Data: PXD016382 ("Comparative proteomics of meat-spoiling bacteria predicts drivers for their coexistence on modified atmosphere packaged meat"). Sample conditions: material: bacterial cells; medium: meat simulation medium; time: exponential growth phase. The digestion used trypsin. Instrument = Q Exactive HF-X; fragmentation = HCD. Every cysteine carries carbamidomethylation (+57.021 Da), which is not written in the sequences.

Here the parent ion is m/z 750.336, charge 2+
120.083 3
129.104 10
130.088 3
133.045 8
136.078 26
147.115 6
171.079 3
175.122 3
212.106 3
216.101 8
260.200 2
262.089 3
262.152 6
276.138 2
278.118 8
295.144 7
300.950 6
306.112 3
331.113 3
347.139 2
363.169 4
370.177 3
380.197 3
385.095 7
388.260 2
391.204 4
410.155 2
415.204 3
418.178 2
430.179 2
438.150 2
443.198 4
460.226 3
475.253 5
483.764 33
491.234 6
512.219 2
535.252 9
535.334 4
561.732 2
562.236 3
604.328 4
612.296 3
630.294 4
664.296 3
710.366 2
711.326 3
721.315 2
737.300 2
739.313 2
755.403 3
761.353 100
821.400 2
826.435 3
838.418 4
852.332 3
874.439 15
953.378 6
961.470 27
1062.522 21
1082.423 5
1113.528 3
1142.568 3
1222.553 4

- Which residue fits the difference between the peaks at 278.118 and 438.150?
  Peak-to-peak difference 160.032; matches cysteine (C) with carbamidomethylation, residue mass 160.031.

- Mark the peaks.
  175.122 is y1 +R; 262.152 is y2 +S; 391.204 is y3 +E; 535.252 is y5 +SG; 664.296 is y6 +E; 761.353 is y7 +P; 874.439 is y8 +L; 961.470 is y9 +S; 1062.522 is y10 +T; 1222.553 is y11 +C; 278.118 is b3 +GGY; 438.150 is b4 +C; 739.313 is b7 +TSL; 721.315 is b7-H2O; 410.155 is a4; 711.326 is a7; 262.089 is int. CT; 133.045 is Imm-C(cam); 136.078 is Imm-Y

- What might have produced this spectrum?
  GGYCTSLPESGESR, 99%

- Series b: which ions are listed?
  b3, b4 and b7.